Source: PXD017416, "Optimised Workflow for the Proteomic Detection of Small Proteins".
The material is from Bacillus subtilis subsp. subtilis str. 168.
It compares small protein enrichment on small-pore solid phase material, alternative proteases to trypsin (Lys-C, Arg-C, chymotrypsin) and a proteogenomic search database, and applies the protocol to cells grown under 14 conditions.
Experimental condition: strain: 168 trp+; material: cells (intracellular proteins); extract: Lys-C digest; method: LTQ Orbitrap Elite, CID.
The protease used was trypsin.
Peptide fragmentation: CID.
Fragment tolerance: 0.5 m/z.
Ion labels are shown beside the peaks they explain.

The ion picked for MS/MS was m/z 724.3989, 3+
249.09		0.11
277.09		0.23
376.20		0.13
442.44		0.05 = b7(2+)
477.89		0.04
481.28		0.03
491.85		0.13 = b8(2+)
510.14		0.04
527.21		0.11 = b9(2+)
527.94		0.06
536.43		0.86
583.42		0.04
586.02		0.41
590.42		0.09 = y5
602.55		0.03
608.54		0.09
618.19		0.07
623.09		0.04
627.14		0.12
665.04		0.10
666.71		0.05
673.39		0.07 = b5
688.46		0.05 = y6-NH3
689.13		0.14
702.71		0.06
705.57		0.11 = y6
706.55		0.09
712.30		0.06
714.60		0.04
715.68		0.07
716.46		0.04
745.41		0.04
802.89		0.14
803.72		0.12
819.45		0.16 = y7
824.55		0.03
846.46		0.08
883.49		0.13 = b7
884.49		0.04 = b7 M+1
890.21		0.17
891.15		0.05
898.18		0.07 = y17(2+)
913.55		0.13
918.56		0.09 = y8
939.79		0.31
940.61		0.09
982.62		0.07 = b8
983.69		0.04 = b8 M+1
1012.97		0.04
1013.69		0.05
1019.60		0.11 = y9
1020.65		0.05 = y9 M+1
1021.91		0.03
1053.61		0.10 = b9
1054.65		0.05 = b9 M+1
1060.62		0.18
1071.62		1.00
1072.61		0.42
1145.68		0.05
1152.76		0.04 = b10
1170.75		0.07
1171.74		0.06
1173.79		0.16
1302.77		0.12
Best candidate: [Carbamidomethyl]-YRPQAPIVAVTVNDSISRK
Conf.: 60%
Observed mass: 2170.175 Da